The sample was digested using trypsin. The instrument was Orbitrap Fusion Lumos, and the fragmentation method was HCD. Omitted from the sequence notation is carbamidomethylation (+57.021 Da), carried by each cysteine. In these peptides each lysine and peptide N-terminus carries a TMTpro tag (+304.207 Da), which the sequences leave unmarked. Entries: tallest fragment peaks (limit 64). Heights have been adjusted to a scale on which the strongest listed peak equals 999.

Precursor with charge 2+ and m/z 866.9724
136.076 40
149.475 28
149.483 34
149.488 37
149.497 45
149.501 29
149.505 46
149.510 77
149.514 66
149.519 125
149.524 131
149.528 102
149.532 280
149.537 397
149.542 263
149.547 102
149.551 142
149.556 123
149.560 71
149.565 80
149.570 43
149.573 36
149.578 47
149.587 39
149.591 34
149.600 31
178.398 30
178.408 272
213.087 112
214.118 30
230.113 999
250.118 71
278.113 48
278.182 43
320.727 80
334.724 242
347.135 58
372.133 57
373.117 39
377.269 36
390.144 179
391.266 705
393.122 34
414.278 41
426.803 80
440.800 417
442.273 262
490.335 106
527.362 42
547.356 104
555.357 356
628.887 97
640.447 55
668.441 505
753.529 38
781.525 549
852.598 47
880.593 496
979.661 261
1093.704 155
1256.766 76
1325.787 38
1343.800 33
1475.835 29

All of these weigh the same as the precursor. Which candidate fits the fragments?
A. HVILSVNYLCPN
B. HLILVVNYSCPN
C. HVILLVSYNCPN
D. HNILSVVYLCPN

Option B. Looking at matched b and y ions, we get 4 for A, 14 for B, 7 for C and 4 for D.

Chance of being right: 0.99
Peaks accounted for: 230.113 y2 | 390.144 y3 | 442.273 b1 | 555.357 b2 | 668.441 b3 | 781.525 b4 | 880.593 b5 | 979.661 b6 | 490.335 b6(2+) | 1093.704 b7 | 547.356 b7(2+) | 1256.766 b8 | 628.887 b8(2+) | 1343.800 b9 | 213.087 y2-17 | 372.133 y3-18 | 373.117 y3-17 | 1325.787 b9-18 | 414.278 a1 | 527.362 a2 | 640.447 a3 | 753.529 a4 | 852.598 a5 | 214.118 internal-VN | 250.118 internal-NY-28 | 278.113 internal-NY | 136.076 immonium Y